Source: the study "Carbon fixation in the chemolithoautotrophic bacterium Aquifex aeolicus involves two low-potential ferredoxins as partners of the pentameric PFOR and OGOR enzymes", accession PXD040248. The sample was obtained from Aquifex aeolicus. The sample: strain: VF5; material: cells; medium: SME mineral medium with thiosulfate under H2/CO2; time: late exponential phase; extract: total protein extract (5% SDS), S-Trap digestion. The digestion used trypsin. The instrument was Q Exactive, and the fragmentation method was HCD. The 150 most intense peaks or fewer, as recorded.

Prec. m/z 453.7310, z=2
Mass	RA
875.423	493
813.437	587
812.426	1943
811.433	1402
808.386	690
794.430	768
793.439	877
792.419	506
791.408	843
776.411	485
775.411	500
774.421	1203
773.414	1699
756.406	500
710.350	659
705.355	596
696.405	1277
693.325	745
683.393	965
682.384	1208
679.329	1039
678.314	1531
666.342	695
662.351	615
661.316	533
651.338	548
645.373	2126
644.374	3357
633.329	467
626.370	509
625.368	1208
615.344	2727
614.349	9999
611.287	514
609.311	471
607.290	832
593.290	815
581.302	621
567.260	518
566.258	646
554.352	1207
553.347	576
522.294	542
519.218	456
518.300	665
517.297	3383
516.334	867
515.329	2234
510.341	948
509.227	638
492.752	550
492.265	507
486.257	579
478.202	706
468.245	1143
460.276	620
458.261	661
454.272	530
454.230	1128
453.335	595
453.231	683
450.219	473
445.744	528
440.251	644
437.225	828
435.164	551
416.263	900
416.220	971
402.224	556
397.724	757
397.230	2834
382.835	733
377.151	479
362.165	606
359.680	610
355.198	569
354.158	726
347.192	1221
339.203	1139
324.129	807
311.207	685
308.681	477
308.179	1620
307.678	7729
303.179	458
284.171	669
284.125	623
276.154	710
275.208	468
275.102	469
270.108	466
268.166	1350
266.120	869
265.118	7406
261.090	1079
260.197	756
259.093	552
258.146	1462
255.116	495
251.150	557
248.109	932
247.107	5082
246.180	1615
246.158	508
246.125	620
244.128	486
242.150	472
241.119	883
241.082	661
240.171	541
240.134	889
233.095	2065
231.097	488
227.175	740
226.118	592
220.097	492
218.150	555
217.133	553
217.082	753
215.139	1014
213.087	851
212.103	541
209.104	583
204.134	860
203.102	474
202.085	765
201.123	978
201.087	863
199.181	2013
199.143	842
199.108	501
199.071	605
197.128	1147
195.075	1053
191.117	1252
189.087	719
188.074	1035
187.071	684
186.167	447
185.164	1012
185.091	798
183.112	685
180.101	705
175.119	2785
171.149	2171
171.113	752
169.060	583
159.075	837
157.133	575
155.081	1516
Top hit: EYPGLAEK, very strong
Molecular formula: C41H63N9O14 | Calculated mass: 905.4494 Da | Mass error: -2.2 ppm | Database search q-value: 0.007 | Order taken from the database: E1-Y2, E7-K8
Labelled peaks: 614.349 y6, 307.678 y6^2, 265.118 a2, 517.297 y5, 308.179 y6^2 13C, 258.146 y2-18, 268.166 internal-PGL, 347.192 y3, 468.245 internal-PGLAE, 339.203 internal-PGLA, 266.120 a2 13C, 276.154 y2, 518.300 y5 13C, 460.276 y4, 308.681 y6^2 13C2, 242.150 internal-GLA, 275.102 b2-18